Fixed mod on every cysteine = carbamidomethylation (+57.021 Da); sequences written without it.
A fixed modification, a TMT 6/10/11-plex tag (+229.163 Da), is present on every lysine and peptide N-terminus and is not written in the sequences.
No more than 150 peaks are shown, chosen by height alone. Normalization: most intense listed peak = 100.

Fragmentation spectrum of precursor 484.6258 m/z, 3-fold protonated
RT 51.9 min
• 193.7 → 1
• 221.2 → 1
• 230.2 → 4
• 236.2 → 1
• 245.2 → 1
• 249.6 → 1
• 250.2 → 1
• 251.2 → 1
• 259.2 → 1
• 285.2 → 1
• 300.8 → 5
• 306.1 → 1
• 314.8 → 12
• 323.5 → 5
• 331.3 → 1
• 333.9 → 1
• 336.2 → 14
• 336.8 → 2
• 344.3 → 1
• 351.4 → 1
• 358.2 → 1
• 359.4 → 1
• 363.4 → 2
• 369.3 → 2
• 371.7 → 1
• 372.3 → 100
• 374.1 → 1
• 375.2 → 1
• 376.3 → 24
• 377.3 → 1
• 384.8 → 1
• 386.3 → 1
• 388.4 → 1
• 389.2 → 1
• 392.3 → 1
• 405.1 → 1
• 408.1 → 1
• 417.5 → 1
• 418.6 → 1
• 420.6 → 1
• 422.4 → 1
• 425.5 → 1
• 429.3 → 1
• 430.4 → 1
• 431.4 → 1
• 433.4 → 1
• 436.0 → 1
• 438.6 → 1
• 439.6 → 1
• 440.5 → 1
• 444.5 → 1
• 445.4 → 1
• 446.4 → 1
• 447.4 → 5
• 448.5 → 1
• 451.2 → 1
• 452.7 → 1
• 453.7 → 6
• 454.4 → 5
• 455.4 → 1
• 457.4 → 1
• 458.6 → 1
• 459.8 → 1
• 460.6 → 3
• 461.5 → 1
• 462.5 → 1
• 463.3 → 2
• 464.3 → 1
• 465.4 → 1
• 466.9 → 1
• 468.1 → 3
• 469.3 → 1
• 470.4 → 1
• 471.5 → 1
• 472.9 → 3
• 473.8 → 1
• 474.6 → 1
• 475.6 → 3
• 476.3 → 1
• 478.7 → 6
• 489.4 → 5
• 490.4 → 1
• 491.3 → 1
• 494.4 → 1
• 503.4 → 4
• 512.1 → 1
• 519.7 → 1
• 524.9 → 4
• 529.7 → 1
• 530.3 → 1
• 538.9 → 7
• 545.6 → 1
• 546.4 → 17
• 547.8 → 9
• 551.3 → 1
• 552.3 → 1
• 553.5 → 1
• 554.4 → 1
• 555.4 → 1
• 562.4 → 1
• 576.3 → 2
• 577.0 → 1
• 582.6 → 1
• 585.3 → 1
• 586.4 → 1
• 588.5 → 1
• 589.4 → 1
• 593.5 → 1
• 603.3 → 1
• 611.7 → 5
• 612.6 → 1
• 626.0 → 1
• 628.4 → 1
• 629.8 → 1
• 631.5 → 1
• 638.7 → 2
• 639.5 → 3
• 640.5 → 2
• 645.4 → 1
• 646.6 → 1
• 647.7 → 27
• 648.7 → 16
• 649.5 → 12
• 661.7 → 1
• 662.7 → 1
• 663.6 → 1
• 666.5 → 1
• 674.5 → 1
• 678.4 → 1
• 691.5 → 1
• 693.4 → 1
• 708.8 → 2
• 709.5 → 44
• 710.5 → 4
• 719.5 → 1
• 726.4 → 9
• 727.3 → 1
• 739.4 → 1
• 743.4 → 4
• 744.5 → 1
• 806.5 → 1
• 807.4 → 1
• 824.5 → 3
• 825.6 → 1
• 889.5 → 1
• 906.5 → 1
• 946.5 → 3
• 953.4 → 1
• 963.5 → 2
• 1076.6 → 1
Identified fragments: 314.8 is b(3)++, 363.4 is b(4)-H2O++, 372.3 is b(4)++, 376.3 is y(1)+, 377.3 is y(1)+ isotope, 453.7 is b(5)++, 489.4 is y(2)+, 490.4 is y(2)+ isotope, 524.9 is y(7)-H2O++, 538.9 is b(7)++, 546.4 is y(3)+, 709.5 is y(4)+, 710.5 is y(4)+ isotope, 726.4 is b(4)-NH3+, 727.3 is b(4)-NH3+ isotope, 743.4 is b(4)+, 744.5 is b(4)+ isotope, 824.5 is y(5)+, 825.6 is y(5)+ isotope, 946.5 is b(6)-NH3+
Suggested sequence: RIEDYGLK (confidence 0.99)
Modified residues: only the fixed ones
Molecular formula: C60[13C]8H112N14[15N]2O18
Precursor mass error: +0.4 ppm
Share of listed intensity explained: 53%
Backbone bonds with an ion: 5 of 7
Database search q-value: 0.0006
Measured neutral mass: 1450.856 Da

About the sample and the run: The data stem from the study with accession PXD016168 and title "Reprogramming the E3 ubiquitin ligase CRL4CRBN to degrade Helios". This one is from Homo sapiens. Proteolytic enzyme: trypsin. The spectra come from Orbitrap Fusion Lumos, and fragmentation was by CID. Expect fragment mass errors of up to 0.5 m/z.